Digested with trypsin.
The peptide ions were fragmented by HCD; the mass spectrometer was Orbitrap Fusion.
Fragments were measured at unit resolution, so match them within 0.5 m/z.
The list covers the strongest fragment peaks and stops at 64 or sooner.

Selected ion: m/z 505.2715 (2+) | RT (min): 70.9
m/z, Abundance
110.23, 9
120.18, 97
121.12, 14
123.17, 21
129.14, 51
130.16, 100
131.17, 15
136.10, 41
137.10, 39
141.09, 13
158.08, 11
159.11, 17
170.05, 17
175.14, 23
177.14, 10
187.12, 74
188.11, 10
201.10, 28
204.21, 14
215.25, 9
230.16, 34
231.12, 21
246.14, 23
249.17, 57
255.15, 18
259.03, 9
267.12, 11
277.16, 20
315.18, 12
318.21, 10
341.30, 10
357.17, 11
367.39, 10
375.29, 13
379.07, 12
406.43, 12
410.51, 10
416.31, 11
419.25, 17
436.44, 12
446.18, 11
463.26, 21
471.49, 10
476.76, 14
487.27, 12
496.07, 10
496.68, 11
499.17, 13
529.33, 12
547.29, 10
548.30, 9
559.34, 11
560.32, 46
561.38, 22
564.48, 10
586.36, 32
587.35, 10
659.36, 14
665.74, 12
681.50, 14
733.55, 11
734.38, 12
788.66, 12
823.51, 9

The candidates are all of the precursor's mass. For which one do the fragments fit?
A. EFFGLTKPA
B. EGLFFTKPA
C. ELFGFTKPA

A. Number of matched b and y ions: 9 for A, 4 for B and 4 for C.

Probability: 99%
Annotated peaks:
120.18: immonium F
187.12: y2
249.17: a2
586.36: y6
463.26: b4-18
277.16: b2
529.33: y5
315.18: y3
733.55: y7
416.31: y4
367.39: y7^2
587.35: y6 iso1
823.51: b7
259.03: b2-18